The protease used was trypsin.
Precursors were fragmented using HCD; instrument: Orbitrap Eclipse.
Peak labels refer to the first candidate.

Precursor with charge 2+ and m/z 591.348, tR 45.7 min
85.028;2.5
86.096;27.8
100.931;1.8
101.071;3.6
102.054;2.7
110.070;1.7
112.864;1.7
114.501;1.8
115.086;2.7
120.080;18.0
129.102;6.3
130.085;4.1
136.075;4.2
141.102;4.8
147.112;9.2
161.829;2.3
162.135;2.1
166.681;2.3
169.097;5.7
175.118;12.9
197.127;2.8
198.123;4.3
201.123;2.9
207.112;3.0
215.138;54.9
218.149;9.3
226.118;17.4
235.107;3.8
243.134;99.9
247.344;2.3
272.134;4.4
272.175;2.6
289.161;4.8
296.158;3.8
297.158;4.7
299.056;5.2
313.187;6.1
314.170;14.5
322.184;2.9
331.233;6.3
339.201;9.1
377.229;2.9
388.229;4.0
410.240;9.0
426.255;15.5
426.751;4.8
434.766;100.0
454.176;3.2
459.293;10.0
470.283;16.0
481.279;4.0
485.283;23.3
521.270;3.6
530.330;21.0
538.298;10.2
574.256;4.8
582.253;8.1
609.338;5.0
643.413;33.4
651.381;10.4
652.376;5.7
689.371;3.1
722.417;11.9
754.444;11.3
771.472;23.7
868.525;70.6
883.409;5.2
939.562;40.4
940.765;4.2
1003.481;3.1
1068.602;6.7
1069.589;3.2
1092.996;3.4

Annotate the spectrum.
434.766 [y(8) 2+], 243.134 [b(2)], 868.525 [y(8)], 215.138 [a(2)], 939.562 [y(9)], 643.413 [y(6)], 86.096 [imm. L/I], 771.472 [y(7)], 530.330 [y(5)], 226.118 [internal PQ], 470.283 [y(9) 2+], 426.255 [y(8)-NH3 2+], 314.170 [b(3)], 754.444 [y(7)-NH3], 651.381 [internal PQLAQI], 538.298 [internal PQLAQ], 459.293 [y(4)], 218.149 [y(2)], 147.112 [y(1)], 339.201 [internal PQL], 410.240 [internal APQL], 1068.602 [y(10)], 129.102 [y(1)-H2O], 331.233 [y(3)], 313.187 [internal QLA], 169.097 [internal AP], 141.102 [internal AP-CO], 297.158 [internal APQ], 198.123 [internal PQ-CO], 130.085 [y(1)-NH3], 296.158 [b(3)-H2O], 101.071 [imm. Q], 521.270 [b(5)-H2O], 201.123 [y(2)-NH3], 102.054 [imm. E]

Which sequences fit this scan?
  LEAPQLAQIAK, secure

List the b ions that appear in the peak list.
b2 and b3.

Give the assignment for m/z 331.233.
The peak at m/z 331.233 is the ion y(3), which here means the last 3 residues (IAK), charge 1+.